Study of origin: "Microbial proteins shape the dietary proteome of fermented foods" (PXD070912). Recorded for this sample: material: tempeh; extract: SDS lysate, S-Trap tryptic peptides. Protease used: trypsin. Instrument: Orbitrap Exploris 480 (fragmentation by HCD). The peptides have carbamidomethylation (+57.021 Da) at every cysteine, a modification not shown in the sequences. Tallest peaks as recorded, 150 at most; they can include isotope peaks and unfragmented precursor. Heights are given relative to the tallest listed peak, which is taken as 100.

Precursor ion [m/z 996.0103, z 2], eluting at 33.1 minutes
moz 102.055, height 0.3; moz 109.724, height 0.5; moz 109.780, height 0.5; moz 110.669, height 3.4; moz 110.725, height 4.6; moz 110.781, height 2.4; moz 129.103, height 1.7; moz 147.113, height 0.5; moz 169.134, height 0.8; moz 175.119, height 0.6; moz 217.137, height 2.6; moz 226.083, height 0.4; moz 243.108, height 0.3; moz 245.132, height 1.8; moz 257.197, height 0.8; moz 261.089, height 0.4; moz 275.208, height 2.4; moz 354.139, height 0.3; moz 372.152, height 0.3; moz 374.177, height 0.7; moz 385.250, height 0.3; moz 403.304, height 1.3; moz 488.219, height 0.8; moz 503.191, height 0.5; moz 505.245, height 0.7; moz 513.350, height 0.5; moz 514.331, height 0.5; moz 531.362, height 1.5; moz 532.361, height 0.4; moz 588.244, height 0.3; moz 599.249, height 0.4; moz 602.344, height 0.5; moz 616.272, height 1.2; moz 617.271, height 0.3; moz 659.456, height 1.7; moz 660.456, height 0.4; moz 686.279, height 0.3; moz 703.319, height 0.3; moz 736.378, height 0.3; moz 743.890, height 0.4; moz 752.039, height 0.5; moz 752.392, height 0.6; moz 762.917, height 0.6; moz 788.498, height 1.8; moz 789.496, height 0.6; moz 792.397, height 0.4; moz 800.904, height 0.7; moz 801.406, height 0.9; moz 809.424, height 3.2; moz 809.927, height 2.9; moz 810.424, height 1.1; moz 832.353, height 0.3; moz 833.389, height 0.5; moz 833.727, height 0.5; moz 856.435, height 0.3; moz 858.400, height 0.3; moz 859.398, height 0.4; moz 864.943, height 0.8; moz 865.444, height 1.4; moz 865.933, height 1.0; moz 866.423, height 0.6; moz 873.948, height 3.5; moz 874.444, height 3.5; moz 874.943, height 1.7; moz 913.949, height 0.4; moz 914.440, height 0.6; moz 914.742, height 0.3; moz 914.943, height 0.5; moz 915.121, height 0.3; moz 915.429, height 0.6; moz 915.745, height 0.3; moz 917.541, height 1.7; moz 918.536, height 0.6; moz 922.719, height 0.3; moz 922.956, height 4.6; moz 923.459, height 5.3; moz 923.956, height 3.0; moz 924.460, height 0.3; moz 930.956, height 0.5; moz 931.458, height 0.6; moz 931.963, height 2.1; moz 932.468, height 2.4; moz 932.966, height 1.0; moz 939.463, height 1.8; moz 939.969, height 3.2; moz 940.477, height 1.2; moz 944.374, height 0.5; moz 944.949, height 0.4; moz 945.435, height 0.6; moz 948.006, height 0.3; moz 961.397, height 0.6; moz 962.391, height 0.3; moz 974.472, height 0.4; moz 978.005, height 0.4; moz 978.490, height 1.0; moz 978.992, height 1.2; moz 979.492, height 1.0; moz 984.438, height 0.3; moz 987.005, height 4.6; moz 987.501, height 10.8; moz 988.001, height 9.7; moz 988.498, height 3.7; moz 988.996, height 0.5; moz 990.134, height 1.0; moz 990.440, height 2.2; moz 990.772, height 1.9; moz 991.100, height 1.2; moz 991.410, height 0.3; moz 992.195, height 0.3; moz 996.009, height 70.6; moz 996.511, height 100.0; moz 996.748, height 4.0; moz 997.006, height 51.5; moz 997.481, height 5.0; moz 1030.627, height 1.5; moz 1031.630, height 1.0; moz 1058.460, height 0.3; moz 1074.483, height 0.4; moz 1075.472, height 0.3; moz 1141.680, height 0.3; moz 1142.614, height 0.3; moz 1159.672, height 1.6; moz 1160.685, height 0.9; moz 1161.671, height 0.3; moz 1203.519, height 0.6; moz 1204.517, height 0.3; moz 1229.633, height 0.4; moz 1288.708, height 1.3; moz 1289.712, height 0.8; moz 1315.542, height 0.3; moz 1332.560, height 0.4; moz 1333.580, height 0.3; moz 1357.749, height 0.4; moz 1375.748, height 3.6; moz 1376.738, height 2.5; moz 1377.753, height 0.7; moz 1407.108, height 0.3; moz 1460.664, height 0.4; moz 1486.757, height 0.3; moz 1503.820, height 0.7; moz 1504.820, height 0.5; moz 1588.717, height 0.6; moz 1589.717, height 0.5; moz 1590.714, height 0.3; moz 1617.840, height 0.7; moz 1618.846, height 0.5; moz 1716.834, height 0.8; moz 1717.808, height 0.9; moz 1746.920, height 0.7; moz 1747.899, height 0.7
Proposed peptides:
  IMENQSEELEEKQKKK, confident, 99%
Mods: none
Formula: C83H143N23O31S
Calculated mass: 1990.0041 Da
Precursor mass error: +1.0 ppm
Share of listed intensity explained: 85%
Observed mass: 1990.006 Da
Fragment annotation: [(102.055, "E immonium"), (129.103, "y1-H2O"), (147.113, "y1"), (217.137, "a2"), (243.108, "int NQ"), (245.132, "b2"), (257.197, "y2-H2O"), (261.089, "int ME"), (275.208, "y2"), (354.139, "int ENQ-H2O"), (372.152, "int ENQ"), (374.177, "b3"), (403.304, "y3"), (488.219, "b4"), (503.191, "int MENQ"), (513.350, "y4-H2O"), (514.331, "y4-NH3"), (531.362, "y4"), (532.361, "y4+i"), (599.249, "b5-NH3"), (616.272, "b5"), (617.271, "b5+i"), (659.456, "y5"), (660.456, "y5+i"), (686.279, "b6-NH3"), (703.319, "b6"), (743.890, "y12-NH3^2"), (752.392, "y12^2"), (788.498, "y6"), (789.496, "y6+i"), (800.904, "y13-NH3^2"), (801.406, "y13-NH3^2+i"), (809.424, "y13^2"), (809.927, "y13^2+i"), (810.424, "y13^2+2i"), (832.353, "b7"), (864.943, "y14-H2O^2"), (865.444, "y14-NH3^2"), (873.948, "y14^2"), (874.444, "y14^2+i"), (874.943, "y14^2+2i"), (913.949, "b15-H2O^2"), (914.440, "b15-NH3^2"), (914.943, "b15-NH3^2+i"), (917.541, "y7"), (922.956, "b15^2"), (923.459, "b15^2+i"), (923.956, "b15^2+2i"), (924.460, "b15^2+3i"), (930.956, "y15-NH3^2"), (931.458, "y15-NH3^2+i"), (939.463, "y15^2"), (939.969, "y15^2+i"), (940.477, "y15^2+2i"), (944.374, "b8-NH3"), (961.397, "b8"), (962.391, "b8+i"), (987.005, "precursor-H2O^2"), (987.501, "precursor-NH3^2"), (988.001, "precursor-NH3^2+i"), (988.498, "precursor-NH3^2+2i"), (988.996, "precursor-NH3^2+3i"), (996.009, "precursor^2"), (996.511, "precursor^2+i"), (997.006, "precursor^2+2i"), (1030.627, "y8"), (1031.630, "y8+i"), (1074.483, "b9"), (1159.672, "y9"), (1160.685, "y9+i"), (1203.519, "b10"), (1204.517, "b10+i"), (1288.708, "y10"), (1289.712, "y10+i"), (1315.542, "b11-NH3"), (1332.560, "b11"), (1357.749, "y11-H2O"), (1375.748, "y11"), (1460.664, "b12"), (1486.757, "y12-NH3"), (1503.820, "y12"), (1504.820, "y12+i"), (1588.717, "b13"), (1589.717, "b13+i"), (1590.714, "b13+2i"), (1617.840, "y13"), (1618.846, "y13+i"), (1716.834, "b14")]